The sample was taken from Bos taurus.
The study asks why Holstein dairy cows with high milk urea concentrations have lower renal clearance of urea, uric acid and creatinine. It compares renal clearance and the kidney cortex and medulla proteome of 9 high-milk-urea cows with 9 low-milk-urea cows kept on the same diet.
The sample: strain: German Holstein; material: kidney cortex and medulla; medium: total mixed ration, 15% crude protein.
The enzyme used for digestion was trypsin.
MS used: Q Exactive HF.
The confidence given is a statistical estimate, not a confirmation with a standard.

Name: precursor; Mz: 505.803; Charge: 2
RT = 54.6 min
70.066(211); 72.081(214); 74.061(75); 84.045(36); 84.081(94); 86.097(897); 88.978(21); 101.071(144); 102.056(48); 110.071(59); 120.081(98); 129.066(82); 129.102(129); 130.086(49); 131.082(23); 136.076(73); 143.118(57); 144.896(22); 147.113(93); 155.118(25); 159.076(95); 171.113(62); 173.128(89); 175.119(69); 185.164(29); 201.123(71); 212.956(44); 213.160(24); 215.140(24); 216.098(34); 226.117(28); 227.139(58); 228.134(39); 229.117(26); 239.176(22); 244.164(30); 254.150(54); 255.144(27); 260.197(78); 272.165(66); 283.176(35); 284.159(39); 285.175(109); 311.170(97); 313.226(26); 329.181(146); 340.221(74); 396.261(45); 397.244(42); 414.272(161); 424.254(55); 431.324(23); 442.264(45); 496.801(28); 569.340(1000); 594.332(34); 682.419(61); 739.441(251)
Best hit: TGLGLPLSPR (0.99)
Chemical formula: C45H79N13O13 | Intensity explained: 67% | Bond coverage: 6 of 9 | Neutral mass: 1009.591 Da | Stretches of unproven order: T1-G2, P6-S8
Ions assigned:
y5	569.340
immonium L/I	86.097
b8	739.441
immonium P	70.066
a5	414.272
b4	329.181
y5^2	285.175
b4-H2O	311.170
b2	159.076
int. LS-CO	173.128
a1	74.061
int. LS	201.123
y1	175.119
b3	272.165
int. GL	171.113
y6	682.419
int. GL-CO	143.118
b5-H2O	424.254
b3-H2O	254.150
b5	442.264
int. GLG	228.134
a3	244.164
parent-H2O^2	496.801
y2-NH3	255.144
a2	131.082